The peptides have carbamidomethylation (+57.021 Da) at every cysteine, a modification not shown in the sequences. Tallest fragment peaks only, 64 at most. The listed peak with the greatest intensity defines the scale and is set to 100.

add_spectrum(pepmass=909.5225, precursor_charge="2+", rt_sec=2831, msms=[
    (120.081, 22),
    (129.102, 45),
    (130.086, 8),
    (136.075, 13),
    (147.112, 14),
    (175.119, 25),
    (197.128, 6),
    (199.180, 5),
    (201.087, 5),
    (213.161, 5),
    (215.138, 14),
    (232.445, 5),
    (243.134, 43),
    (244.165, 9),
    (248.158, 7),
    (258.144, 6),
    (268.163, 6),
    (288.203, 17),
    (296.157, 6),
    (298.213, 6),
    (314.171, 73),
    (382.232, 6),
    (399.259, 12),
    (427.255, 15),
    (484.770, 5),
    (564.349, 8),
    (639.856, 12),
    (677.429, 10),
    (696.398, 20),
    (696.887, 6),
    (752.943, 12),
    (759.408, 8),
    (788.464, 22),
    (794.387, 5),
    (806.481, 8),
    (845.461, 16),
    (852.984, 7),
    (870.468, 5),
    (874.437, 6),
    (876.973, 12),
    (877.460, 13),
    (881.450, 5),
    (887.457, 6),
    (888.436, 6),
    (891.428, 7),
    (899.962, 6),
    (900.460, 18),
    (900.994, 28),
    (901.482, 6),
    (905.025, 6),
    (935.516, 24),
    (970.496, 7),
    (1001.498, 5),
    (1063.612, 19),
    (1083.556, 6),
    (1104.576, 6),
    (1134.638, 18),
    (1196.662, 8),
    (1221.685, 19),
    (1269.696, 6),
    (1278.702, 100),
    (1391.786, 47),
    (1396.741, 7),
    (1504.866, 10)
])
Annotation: 175.119 y1, 288.203 y2, 564.349 y4, 677.429 y5, 806.481 y6, 935.516 y7, 1063.612 y8, 1221.685 y10, 1278.702 y11, 639.856 y11++, 1391.786 y12, 696.398 y12++, 1504.866 y13, 752.943 y13++, 788.464 y14++, 852.984 y15++, 243.134 b2, 314.171 b3, 427.255 b4, 296.157 b3-H2O, 215.138 a2, 399.259 a4, 201.087 int(EA), 258.144 int(KE), 298.213 int(ALL), 136.075 Y immonium
Candidates: {"LEALLGSAKEEILYLR": 0.99}
Formula: C83H140N20O25 | Cleavages seen: 13 of 15 | Observed mass: 1817.030 Da | Order taken from the database: S7-A8, L13-Y14

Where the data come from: Recorded for this sample: run type: standard. Ion dissociation was performed by HCD. No biological sample was used; the peptides were synthesised.